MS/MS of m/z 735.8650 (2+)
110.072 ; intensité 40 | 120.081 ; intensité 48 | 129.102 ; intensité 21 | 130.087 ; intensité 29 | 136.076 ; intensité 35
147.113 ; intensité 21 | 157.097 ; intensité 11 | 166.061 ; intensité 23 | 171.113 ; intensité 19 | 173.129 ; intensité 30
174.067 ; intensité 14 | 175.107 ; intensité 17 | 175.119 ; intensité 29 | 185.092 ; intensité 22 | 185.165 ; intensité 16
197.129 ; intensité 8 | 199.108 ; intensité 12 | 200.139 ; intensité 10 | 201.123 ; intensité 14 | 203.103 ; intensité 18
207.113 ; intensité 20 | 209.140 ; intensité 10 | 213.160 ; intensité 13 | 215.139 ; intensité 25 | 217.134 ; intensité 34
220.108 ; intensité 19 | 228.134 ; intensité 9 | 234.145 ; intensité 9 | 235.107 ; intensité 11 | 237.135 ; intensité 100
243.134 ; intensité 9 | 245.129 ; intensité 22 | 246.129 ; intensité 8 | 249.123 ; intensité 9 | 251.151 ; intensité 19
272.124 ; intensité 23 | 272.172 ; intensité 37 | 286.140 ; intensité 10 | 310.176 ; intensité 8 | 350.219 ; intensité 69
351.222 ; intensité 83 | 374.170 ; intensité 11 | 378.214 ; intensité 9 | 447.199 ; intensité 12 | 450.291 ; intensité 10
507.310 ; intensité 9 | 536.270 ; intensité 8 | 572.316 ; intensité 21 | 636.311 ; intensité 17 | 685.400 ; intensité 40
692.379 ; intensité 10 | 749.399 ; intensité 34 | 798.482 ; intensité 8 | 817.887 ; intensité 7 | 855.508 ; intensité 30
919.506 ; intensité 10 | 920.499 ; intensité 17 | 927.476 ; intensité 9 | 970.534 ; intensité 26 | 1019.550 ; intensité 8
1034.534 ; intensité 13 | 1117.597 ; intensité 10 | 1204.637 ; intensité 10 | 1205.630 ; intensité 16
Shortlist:
  TTSFDGILSNM(ox)IR, confident
Modifications: oxidation on M11; Molecular formula: C62H103N17O22S; Error: -2.0 ppm; Matched intensity: 28%; Bond coverage: 6 of 12; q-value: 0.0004; Measured neutral mass: 1469.715 Da
Explained peaks: 120.08 imm(F), 685.40 y6-CH4SO, 749.40 y6, 855.51 y8-CH4SO, 175.12 y1, 970.53 y9-CH4SO, 272.12 b3-H2O, 185.09 b2-H2O, 572.32 y5-CH4SO, 203.10 b2, 636.31 y5, 175.11 a2, 1034.53 y9, 1117.60 y10-CH4SO, 919.51 y8, 1204.64 y11-CH4SO, 798.48 y7-CH4SO

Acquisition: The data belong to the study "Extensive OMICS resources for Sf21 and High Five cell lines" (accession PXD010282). The study covers Spodoptera frugiperda and Trichoplusia ni. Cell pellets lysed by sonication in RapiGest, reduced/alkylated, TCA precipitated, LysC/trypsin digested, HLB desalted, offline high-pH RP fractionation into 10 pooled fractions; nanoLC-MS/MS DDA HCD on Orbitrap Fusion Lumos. Digestion enzyme: trypsin. Fragments with a clear isotope pattern were recalculated as singly charged ions.